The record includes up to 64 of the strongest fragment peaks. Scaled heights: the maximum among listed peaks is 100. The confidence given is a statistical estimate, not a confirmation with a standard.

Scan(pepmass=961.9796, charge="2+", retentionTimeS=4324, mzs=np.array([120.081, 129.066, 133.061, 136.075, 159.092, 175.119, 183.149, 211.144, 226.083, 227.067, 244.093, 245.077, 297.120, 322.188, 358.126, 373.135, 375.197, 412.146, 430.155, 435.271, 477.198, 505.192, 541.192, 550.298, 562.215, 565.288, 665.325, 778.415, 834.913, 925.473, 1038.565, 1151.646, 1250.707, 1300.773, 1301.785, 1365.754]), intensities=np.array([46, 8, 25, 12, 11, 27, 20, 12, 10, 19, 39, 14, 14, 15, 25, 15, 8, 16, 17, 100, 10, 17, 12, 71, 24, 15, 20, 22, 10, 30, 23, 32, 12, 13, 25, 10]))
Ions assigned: 120.08 [immonium F], 175.12 [y1], 226.08 [b2-18], 227.07 [b2-17], 244.09 [b2], 322.19 [y2], 373.14 [b3], 412.15 [b4-18], 430.16 [b4], 435.27 [y3], 541.19 [b5-17], 550.30 [y4], 665.33 [y5], 778.42 [y6], 925.47 [y7], 1038.57 [y8], 1151.65 [y9], 1250.71 [y10], 1365.75 [y11]
Suggested sequence: DQEGQDVLLFIDN[Deamidated]IFR
Confidence in the match: 99%
Calculated monoisotopic mass: 1921.9422 Da
Error: +1.3 ppm
Matched intensity: 67%
Backbone bonds with an ion: 14 of 15
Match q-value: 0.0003
Source protein: ATP synthase F(1) complex catalytic subunit beta, mitochondrial (Atp5f1b, P56480)
Organism: Mus musculus
Precursor neutral mass: 1921.945 Da
Order not shown by the fragments: D1-Q2

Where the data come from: Material from Mus musculus was analysed. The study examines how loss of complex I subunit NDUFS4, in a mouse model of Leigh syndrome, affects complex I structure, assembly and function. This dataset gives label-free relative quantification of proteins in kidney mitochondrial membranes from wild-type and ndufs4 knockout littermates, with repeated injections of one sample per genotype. Recorded for this sample: material: kidney mitochondrial membranes; genotype: wild type; health: healthy; time: age 4-5 weeks. The enzyme used for digestion was trypsin. For these measurements the instrument was Q Exactive HF and fragmentation was done by HCD.